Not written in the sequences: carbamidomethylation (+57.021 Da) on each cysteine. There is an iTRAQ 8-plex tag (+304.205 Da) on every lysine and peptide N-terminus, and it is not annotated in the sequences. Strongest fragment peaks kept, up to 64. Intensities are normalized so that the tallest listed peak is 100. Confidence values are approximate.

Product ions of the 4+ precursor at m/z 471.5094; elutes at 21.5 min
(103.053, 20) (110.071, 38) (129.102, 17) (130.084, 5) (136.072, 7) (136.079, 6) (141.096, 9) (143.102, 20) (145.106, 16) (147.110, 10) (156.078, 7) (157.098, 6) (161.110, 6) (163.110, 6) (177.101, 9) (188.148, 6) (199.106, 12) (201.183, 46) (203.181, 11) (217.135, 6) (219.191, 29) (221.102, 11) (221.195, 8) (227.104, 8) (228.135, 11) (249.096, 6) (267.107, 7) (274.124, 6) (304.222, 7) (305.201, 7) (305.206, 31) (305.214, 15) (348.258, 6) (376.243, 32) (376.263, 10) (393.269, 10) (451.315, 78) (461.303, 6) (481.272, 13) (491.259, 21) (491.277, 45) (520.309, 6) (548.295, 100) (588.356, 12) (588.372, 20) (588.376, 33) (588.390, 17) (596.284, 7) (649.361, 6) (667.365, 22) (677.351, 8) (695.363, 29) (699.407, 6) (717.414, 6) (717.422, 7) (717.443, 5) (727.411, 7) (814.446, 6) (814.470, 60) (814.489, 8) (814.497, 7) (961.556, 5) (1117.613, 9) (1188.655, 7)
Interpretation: ADGFAGVFPEHK
Certainty: 0.99
Intensity explained: 54%
Residues the ladder does not order: G6-V7
Assigned peaks: 451.315 [y1] | 588.376 [y2] | 717.422 [y3] | 814.470 [y4] | 961.556 [y5] | 481.272 [y5++] | 1117.613 [y7] | 1188.655 [y8] | 376.243 [b1] | 491.277 [b2] | 548.295 [b3] | 695.363 [b4] | 699.407 [y3-H2O] | 677.351 [b4-H2O] | 348.258 [a1] | 520.309 [a3] | 667.365 [a4] | 129.102 [int GV-CO] | 157.098 [int GV] | 228.135 [int AGV] | 249.096 [int EH-H2O] | 267.107 [int EH] | 110.071 [H immonium]

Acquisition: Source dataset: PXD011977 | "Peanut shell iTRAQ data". This sample is of Arachis hypogaea origin. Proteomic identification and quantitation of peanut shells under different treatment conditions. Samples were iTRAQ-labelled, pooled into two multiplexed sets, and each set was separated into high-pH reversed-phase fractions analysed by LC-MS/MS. The proteins had been digested by trypsin. The instrument used was TripleTOF 5600.